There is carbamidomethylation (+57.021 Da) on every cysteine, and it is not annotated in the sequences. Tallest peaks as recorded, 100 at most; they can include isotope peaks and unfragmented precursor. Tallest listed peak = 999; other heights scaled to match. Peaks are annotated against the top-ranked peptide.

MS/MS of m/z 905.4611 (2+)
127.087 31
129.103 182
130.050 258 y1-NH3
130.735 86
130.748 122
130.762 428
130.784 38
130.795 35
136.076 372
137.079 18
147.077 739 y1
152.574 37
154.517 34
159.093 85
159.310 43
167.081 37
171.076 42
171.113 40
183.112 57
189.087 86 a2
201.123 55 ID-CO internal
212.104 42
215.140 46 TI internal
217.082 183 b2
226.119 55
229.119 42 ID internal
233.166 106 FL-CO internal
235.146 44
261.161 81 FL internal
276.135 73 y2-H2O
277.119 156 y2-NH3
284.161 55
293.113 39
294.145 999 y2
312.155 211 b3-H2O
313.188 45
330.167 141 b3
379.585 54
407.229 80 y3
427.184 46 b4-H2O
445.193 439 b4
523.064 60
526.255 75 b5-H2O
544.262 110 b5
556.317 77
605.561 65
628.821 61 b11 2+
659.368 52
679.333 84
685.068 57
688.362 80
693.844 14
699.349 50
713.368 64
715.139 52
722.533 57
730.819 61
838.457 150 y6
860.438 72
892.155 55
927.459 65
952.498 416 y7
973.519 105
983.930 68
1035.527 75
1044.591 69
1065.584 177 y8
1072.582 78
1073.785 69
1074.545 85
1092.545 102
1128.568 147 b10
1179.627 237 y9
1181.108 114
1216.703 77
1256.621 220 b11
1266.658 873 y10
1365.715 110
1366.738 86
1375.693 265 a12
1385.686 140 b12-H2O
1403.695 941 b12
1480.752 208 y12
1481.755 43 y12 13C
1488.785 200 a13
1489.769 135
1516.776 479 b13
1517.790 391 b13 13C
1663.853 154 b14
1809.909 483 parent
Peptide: DTIDVSNLNRQFLFQ 0.99
Modified residues: none
Error: +1.1 ppm
Explained intensity: 70%
Bond coverage: 13 of 14
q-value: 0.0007
Source protein: SUMO-activating enzyme subunit 2 (UBA2, Q9UBT2)
Residues: 50-64
Species: Homo sapiens

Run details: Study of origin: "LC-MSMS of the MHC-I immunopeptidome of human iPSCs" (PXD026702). Species sampled: Homo sapiens. The sample: strain: Fibro-iPSC; material: cells; treatment: untreated; extract: MHC class I immunoprecipitation (W6/32). The peptides under study were measured in the absence of a protease digestion step. Mass spectrometer: Q Exactive HF.